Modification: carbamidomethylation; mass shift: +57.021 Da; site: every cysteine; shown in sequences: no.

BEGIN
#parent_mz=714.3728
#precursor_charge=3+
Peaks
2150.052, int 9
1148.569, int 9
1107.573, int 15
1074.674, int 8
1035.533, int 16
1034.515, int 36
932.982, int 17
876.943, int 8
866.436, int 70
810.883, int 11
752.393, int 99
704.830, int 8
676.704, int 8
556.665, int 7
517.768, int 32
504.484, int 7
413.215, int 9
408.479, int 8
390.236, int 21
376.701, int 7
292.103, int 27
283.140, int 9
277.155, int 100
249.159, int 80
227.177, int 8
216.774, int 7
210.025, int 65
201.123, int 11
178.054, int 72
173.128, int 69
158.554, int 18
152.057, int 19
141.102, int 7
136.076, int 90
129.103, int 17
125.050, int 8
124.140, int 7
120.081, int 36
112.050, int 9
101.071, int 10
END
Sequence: YLLLQQFSNPANPEIHEK
Probability: 90%
Mods: none; Elemental formula: C98H149N25O29; Monoisotopic mass: 2140.0953 Da; Share of listed intensity explained: 59%; Protein match: Cysteine synthase A (cysK, P0ABK6); Residues: 138-155; Taxon: Escherichia coli; Measured neutral mass: 2140.097 Da
Fragment annotation:
* 101.071 = Imm-Q
* 120.081 = Imm-F
* 129.103 = y1-H2O
* 136.076 = Imm-Y
* 227.177 = int(LL)
* 249.159 = a2
* 277.155 = b2
* 283.140 = int(NPA)
* 376.701 = y6 2+
* 390.236 = b3
* 413.215 = y3
* 517.768 = y9 2+
* 752.393 = y6
* 866.436 = y7
* 932.982 = y16 2+
* 1107.573 = b9
* 1148.569 = y10

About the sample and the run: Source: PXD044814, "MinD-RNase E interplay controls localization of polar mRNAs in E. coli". This sample is of Escherichia coli origin. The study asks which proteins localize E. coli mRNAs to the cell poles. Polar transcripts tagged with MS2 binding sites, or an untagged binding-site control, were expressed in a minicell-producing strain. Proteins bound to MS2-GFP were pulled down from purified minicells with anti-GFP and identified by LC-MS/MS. The sample: strain: chi1488 (minicell-producing); material: minicells (cell poles); extract: anti-GFP pull-down of MS2-GFP-bound RNA, on-bead tryptic digest. Protease: trypsin. The mass spectrometer used for acquisition was Q Exactive Plus. Where isotope peaks gave a fragment's charge, it was converted to its singly charged m/z.